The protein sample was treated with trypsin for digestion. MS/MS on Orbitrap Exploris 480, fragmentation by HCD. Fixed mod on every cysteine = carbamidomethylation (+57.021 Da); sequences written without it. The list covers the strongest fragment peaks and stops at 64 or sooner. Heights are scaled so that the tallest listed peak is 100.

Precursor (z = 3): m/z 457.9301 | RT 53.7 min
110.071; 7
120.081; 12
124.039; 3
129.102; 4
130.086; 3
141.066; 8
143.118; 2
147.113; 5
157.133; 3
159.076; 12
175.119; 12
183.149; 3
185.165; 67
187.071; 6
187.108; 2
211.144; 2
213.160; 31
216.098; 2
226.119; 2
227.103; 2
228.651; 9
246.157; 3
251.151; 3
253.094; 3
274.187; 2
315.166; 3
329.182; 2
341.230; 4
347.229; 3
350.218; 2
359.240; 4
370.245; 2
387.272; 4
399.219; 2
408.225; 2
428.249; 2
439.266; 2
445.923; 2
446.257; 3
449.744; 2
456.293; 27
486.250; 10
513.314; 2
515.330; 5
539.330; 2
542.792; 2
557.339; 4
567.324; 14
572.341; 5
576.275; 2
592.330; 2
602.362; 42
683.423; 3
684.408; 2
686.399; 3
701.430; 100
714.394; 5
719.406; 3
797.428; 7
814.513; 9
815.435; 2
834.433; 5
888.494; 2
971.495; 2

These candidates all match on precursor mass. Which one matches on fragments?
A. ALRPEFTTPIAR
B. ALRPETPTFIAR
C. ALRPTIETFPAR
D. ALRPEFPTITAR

A = ALRPEFTTPIAR. The b and y ions that match come to 11 for A, 5 for B, 4 for C and 5 for D.

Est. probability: 99%
Ion assignments: 456.293 is y4; 567.324 is b5; 120.081 is immonium F; 175.119 is y1; 228.651 is y4^2; 797.428 is b7-H2O; 714.394 is b6; 359.240 is y3; 557.339 is y5; 341.230 is b3; 246.157 is y2; 157.133 is a2; 686.399 is a6; 439.266 is y4-NH3; 815.435 is b7; 449.744 is b8-H2O^2; 539.330 is y5-H2O; 408.225 is b7^2; 399.219 is b7-H2O^2